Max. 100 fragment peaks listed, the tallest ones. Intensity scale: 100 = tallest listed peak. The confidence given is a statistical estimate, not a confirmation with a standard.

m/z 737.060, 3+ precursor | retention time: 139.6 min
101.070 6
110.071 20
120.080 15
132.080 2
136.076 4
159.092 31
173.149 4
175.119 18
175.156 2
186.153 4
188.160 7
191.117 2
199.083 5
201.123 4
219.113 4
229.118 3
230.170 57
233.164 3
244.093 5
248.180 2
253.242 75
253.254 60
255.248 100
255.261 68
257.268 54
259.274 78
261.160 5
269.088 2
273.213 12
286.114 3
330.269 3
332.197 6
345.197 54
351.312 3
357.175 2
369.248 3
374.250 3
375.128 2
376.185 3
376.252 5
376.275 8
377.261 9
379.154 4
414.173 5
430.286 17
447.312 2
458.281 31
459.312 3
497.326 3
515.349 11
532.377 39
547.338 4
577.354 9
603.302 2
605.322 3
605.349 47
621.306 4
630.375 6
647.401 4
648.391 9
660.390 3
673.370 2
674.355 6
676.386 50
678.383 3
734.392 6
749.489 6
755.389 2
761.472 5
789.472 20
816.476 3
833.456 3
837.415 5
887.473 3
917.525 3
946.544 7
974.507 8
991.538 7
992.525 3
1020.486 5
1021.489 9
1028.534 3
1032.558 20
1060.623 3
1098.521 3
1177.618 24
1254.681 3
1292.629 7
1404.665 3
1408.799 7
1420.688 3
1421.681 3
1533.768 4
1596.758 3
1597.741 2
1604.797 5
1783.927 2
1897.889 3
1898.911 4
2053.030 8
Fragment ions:
y1 +R: 175.119
y2 +K(+229.16): 532.377
y3 +D: 647.401
y6 +SQE: 991.538
y7 +W: 1177.618
y8 +D: 1292.629
y9 +Q: 1420.688
b1 +(+229.16)-D: 345.197
b2 +I: 458.281
b3 +F: 605.349
b4 +A: 676.386
b5 +L: 789.472
b6 +Q: 917.525
b7 +D: 1032.558
y2-NH3: 515.349
y3-NH3: 630.375
y5-NH3: 887.473
y6-NH3: 974.507
a2: 430.286
a3: 577.354
a4: 648.391
a5: 761.472
internal-IFA: 332.197
internal-LQD: 357.175
imm Q: 101.070
imm F: 120.080
imm W: 159.092
tag ion: 230.170
y9 13C: 1421.681
Best hit: (+229.16)-DIFALQDWSQEDK(+229.16)R
Conf.: very high
Explained intensity: 42%
Cleavages seen: 11 of 13
Neutral mass: 2208.158 Da

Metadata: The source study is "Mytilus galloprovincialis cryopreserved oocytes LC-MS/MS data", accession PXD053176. The material is from Mytilus galloprovincialis. Conditions of this sample: material: oocytes; multiplexed conditions: seawater control, DMSO 1.5 M, ethylene glycol 1.5 M, each cryoprotectant with flash freezing or monitored slow freezing; fraction: 5. Enzymatic digestion was performed using trypsin. Recorded on LTQ Orbitrap Elite.